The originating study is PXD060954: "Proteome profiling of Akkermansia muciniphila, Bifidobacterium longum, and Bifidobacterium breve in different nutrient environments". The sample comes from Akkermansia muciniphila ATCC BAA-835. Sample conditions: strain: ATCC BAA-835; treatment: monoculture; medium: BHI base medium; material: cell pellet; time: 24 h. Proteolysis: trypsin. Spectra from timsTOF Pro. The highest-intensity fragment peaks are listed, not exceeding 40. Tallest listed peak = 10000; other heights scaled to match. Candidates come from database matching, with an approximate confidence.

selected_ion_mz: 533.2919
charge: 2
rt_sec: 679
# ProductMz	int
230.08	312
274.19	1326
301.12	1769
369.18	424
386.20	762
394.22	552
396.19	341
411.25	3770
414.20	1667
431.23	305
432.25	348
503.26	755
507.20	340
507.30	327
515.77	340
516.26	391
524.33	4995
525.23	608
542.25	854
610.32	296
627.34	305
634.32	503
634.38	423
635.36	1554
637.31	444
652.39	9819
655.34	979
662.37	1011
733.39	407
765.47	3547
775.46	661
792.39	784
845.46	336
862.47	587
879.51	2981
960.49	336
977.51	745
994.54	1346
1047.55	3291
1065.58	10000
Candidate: ADNLQIHVR 99%
Molecular formula: C45H76N16O14 | Mass error: -3.2 ppm | Bonds covered: 7 of 8 | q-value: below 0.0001 | From protein: Putative PTS IIA-like nitrogen-regulatory protein PtsN (Amuc_2048, B2UP87)
Interpreted peaks: 1065.58 parent, 652.39 y5, 524.33 y4, 411.25 y3, 765.47 y6, 879.51 y7, 301.12 b3, 414.20 b4, 635.36 y5-NH3, 994.54 y8, 274.19 y2, 655.34 b6, 542.25 b5, 792.39 b7, 386.20 a4, 977.51 y8-NH3, 525.23 b5-NH3, 394.22 y3-NH3, 396.19 b4-H2O, 507.30 y4-NH3, 627.34 a6